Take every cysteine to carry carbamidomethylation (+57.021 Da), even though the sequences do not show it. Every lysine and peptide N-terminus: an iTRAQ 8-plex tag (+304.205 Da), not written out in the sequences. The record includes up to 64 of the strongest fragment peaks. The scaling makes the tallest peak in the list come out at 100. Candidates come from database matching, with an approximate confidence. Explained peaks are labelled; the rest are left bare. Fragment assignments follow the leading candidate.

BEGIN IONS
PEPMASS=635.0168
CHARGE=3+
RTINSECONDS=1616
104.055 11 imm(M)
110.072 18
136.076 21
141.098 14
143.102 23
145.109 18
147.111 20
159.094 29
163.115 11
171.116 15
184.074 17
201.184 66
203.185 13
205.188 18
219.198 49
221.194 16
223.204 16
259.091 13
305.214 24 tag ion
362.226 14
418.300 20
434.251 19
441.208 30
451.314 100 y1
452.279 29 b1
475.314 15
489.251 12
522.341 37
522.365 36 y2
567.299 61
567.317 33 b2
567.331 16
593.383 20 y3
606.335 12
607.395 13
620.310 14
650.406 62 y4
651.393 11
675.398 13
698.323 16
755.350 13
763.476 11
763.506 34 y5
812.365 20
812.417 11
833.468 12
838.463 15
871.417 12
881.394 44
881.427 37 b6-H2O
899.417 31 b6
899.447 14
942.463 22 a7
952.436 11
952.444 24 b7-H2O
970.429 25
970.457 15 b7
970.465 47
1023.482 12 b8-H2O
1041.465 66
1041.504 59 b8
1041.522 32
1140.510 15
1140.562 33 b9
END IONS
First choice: FDMGGSAAVLGAAK - 99%
Molecular formula: C70[13C]14H139N21[15N]2O24S
Error: -11.0 ppm
Intensity explained: 36%
Measured neutral mass: 1902.029 Da

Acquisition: The sample under study is from Arachis hypogaea. The sample: run type: fraction series; material: shell; extract: high-pH reversed-phase peptide fraction; itraq channels: mixed treatment conditions. The proteins were cleaved with trypsin. The instrument was TripleTOF 5600.